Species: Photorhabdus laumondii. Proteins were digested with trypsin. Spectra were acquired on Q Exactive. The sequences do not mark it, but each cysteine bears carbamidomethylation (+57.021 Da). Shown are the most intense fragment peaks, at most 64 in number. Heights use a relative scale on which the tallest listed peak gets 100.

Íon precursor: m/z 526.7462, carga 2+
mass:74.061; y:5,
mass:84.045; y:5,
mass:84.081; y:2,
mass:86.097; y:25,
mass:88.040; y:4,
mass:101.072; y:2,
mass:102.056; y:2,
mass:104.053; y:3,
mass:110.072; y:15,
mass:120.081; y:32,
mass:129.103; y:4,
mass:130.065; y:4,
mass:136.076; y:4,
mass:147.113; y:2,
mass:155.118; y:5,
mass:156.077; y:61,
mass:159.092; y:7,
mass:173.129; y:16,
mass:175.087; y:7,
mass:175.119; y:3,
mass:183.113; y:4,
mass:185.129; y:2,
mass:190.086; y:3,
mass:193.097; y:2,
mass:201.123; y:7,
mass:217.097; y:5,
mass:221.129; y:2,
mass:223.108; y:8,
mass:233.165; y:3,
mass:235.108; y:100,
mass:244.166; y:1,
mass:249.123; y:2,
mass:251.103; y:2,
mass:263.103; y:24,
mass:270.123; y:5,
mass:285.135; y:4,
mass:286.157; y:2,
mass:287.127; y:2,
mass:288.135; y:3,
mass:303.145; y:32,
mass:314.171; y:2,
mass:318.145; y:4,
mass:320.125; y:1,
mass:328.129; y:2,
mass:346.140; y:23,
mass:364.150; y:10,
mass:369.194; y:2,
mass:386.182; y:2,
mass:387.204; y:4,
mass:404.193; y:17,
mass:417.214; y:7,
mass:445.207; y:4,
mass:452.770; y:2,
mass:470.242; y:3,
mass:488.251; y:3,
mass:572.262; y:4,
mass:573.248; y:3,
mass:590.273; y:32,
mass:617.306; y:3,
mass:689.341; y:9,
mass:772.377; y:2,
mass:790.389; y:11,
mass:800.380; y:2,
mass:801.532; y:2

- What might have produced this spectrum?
  DFTVWTFH
Match probability: 0.99

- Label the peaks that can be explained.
  74.061 Imm-T | 88.040 a1 | 110.072 Imm-H | 120.081 Imm-F | 156.077 y1 | 159.092 Imm-W | 173.129 int(TV-CO) | 183.113 int(TV-H2O) | 201.123 int(TV) | 221.129 int(FT-CO) | 235.108 a2 | 249.123 int(FT) | 263.103 b2 | 270.123 int(WT-H2O) | 285.135 y2-H2O | 286.157 int(VW) | 288.135 int(WT) | 303.145 y2 | 346.140 b3-H2O | 364.150 b3 | 369.194 int(TVW-H2O) | 386.182 y3-H2O | 387.204 int(TVW) | 404.193 y3 | 445.207 b4-H2O | 488.251 int(TVWT) | 572.262 y4-H2O | 590.273 y4 | 689.341 y5 | 772.377 y6-H2O | 790.389 y6

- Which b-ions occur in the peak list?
  b2 and b3.

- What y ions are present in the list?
  y1, y2, y3, y4, y5 and y6.

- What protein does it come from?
  Periplasmic oligopeptide-binding protein OppA (oppA, A0A6L9JM17), residues 96 to 103.